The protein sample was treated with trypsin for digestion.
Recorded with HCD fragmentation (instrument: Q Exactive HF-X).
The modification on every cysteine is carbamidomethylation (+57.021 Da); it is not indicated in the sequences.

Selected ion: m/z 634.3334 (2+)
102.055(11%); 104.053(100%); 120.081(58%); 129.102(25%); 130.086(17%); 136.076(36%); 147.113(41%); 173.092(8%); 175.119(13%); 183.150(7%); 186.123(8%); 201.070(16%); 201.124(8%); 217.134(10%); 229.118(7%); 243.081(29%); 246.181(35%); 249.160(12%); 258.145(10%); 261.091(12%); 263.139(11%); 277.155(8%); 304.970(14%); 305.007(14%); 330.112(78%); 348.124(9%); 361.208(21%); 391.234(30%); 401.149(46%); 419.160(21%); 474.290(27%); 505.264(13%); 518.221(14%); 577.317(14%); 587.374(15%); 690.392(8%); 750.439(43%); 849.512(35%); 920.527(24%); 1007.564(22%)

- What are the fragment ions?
  immonium M (104.053), b3-H2O (330.112), b4-H2O (401.149), y6 (750.439), y1 (147.113), immonium Y (136.076), y7 (849.512), y2 (246.181), b2-H2O (243.081), y4 (474.290), y1-H2O (129.102), y9 (1007.564), y3 (361.208), b4 (419.160), y1-NH3 (130.086), y5 (587.374), b5 (518.221), internal-YILD (505.264), b2 (261.091), internal-YI-CO (249.160), internal-VY (263.139), a1 (102.055), internal-SAV (258.145), b3 (348.124), internal-YI (277.155), internal-LD-CO (201.124), internal-LD (229.118)

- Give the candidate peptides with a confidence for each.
  [+42.0106]-SMSAVYILDVK
P(correct): 0.99
Close rivals: none

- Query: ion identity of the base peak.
  m/z 104.053 is due to immonium M, that is, the immonium ion of methionine.

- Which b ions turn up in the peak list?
  b2, b3, b4 and b5.